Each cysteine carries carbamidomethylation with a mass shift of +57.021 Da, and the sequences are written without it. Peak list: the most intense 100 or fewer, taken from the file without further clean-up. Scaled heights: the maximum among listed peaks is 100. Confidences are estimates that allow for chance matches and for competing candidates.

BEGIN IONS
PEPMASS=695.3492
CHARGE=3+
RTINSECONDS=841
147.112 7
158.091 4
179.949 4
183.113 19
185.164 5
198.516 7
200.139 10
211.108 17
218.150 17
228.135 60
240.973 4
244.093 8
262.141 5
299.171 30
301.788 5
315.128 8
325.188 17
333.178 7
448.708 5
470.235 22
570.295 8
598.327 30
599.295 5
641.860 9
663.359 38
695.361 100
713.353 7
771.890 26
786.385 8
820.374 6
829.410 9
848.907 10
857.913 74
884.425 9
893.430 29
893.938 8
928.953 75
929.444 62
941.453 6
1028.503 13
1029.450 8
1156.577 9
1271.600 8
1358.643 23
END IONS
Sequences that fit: {"LNAAGDAISDKVSEN[Deamidated]KHDAK": "98%"}
Modified residues: deamidation on N15
Molecular formula: C86H142N26O34
Calculated monoisotopic mass: 2083.0182 Da
Precursor mass error: +3.6 ppm
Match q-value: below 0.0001
Peaks accounted for: y_1 147.112, y_2 218.150, y_3 333.178, y_4 470.235, y_5 598.327, y_6 713.353, y_9 1028.503, y_10 1156.577, y_11 1271.600, y_12 1358.643, y_14++ 771.890, y_15++ 829.410, y_16++ 857.913, y_17++ 893.430, y_18++ 928.953, b_2 228.135, b_3 299.171, y_10-NH3++ 570.295, y_16-H2O++ 848.907, y_17-H2O++ 884.425, b_2-NH3 211.108, a_2 200.139, int(AGD) 244.093, int(AAGD) 315.128, y_17++ isotope 893.938

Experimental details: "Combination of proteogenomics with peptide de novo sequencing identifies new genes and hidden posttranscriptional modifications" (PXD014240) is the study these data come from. The sample is from Sordaria macrospora. The proteins were cleaved with trypsin.